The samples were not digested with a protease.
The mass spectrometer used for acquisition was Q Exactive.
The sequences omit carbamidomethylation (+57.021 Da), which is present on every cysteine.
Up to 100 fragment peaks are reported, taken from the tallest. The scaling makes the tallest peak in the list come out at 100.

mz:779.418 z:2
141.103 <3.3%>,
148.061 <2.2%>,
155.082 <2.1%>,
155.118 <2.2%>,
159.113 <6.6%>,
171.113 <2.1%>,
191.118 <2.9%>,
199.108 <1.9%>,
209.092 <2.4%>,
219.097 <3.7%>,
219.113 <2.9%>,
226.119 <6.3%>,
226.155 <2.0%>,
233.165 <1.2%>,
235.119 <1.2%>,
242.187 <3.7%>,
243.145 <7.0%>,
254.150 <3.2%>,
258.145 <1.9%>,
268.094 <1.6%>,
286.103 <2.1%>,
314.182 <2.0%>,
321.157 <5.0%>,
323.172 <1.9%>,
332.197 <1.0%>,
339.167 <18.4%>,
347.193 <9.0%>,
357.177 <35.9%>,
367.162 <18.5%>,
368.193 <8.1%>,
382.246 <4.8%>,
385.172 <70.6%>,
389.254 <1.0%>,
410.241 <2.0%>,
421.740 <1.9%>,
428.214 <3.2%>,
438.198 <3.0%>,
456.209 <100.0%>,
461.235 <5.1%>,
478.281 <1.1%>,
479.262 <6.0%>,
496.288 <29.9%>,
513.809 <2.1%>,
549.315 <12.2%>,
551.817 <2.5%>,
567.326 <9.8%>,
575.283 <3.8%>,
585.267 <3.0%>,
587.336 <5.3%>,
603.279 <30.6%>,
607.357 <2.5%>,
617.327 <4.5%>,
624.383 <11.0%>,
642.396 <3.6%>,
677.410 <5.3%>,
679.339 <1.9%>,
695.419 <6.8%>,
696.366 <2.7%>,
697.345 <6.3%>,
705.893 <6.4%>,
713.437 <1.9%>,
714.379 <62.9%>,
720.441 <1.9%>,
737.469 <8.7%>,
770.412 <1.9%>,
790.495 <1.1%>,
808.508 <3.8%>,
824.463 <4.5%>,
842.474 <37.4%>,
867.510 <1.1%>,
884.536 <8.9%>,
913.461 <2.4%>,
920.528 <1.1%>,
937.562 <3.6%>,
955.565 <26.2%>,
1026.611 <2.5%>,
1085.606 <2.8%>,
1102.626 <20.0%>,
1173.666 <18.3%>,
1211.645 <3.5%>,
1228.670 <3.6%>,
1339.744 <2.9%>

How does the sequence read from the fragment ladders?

For the precursor at m/z 779.418 in charge state 2+, the neutral mass is 1556.821 Da.

Take water plus a proton (19.018) as the start and read the y series from the C-terminus:
y1 148.061: +129.043 = E
y2 219.097: +71.036 = A
y3 347.193: +128.096 = K
y4 461.235: +114.042 = N
y? 617.327: +156.092 = a mass that would fit R, or G + V
y? 714.379: +97.052 = P
y? 842.474: +128.095 = K
y? 955.565: +113.091 = L/I
y? 1102.626: +147.061 = F
y? 1173.666: +71.040 = A
Subtracting the last y ion from MH+: 384.16 = an unread stretch

The b series goes from the N-terminus, and its starting value is a proton (1.007):
b? 286.103: +285.096 = an unread stretch
b? 385.172: +99.069 = V
b? 456.209: +71.037 = A
b? 603.279: +147.070 = F
b? 1211.645: +608.366 = an unread stretch
b? 1339.744: +128.099 = K
What remains between the final b ion and the whole peptide (MH+, less water)? 200.07 = a mass that would fit A + E

That gives [285.096 Da]VAFLKP[156.092 Da]NKAE; these steps do not settle the rest. Leu and Ile weigh the same, so both are written L.

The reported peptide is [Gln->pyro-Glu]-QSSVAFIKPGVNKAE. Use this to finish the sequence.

Gap 285.096 -> [Gln->pyro-Glu]-QSS (285.096)
Gap 156.092 -> GV (156.090)
Calculated mass 1556.820 Da; observed 1556.821 Da.

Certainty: high
Marked peaks: 148.061 (y1 +E), 219.097 (y2 +A), 347.193 (y3 +K), 461.235 (y4 +N), 617.327 (y6 +GV), 714.379 (y7 +P), 842.474 (y8 +K), 421.740 (y8(2+)), 955.565 (y9 +I), 478.281 (y9(2+)), 1102.626 (y10 +F), 551.817 (y10(2+)), 1173.666 (y11 +A), 587.336 (y11(2+)), 286.103 (b3 +[Gln->pyro-Glu]-QSS), 385.172 (b4 +V), 456.209 (b5 +A), 603.279 (b6 +F), 1211.645 (b12), 1339.744 (b13 +K), 705.893 (b14(2+) +A), 696.366 (y7-18), 824.463 (y8-18), 1085.606 (y10-17), 268.094 (b3-18), 367.162 (b4-18), 438.198 (b5-18), 585.267 (b6-18), 357.177 (a4), 428.214 (a5), 575.283 (a6), 770.412 (precursor-18(2+)), 155.082 (int(PG)), 171.113 (int(VA)), 191.118 (int(AF-28)), 219.113 (int(AF)), 226.155 (int(KP)), 242.187 (int(IK)), 243.145 (int(NK)), 254.150 (int(PGV)), 258.145 (int(SVA)), 314.182 (int(NKA)), 332.197 (int(AFI)), 368.193 (int(PGVN)), 382.246 (int(KPGV)), 389.254 (int(FIK)), 496.288 (int(PGVNK)), 567.326 (int(PGVNKA))